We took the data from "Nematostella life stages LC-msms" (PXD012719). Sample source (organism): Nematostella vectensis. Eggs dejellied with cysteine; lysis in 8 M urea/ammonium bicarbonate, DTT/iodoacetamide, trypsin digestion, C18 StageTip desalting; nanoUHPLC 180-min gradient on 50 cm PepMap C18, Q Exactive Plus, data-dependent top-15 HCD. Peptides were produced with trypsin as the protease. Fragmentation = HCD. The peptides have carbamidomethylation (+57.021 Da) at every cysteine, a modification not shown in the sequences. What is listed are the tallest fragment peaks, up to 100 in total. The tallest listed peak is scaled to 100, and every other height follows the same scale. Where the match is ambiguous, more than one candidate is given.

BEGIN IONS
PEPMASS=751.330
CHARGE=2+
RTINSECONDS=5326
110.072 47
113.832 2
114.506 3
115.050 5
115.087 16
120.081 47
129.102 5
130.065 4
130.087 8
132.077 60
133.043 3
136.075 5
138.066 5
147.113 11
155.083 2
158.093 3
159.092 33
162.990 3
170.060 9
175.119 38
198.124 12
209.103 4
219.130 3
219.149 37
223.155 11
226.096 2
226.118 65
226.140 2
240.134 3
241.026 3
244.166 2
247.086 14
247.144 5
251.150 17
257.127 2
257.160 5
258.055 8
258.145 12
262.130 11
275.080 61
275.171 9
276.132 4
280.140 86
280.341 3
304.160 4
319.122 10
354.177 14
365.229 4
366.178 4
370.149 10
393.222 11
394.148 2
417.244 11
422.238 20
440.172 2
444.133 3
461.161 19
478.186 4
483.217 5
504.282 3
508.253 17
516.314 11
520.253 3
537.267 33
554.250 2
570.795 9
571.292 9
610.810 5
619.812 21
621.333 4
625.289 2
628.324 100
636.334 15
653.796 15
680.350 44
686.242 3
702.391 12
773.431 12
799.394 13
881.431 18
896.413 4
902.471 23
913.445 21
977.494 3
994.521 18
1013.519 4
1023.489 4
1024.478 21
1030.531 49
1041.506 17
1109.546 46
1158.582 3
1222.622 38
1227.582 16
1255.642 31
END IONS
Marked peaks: 147.113 (y1+); 275.171 (y2+); 422.238 (y3+); 537.267 (y4+); 636.334 (y5+); 799.394 (y6+); 913.445 (y7+); 1041.506 (y8+); 1227.582 (y9+); 275.080 (b2+); 461.161 (b3+); 129.102 (y1-H2O+); 130.087 (y1-NH3+); 257.160 (y2-H2O+); 258.145 (y2-NH3+); 896.413 (y7-NH3+); 1023.489 (y8-H2O+); 1024.478 (y8-NH3+); 258.055 (b2-NH3+); 444.133 (b3-NH3+); 686.242 (b5-NH3+); 247.086 (a2+); 120.081 (imm F); 133.043 (imm C(cam)); 136.075 (imm Y); 159.092 (imm W)
Putative peptide: NCWQNYVDFQK
Confidence: 99%
Mods: only the fixed ones; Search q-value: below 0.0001; Protein: Uncharacterized protein (NEMVEDRAFT_v1g49232, A7T9B2); Taxon: Nematostella vectensis; Precursor neutral mass: 1500.645 Da; Order not shown by the fragments: N1-C2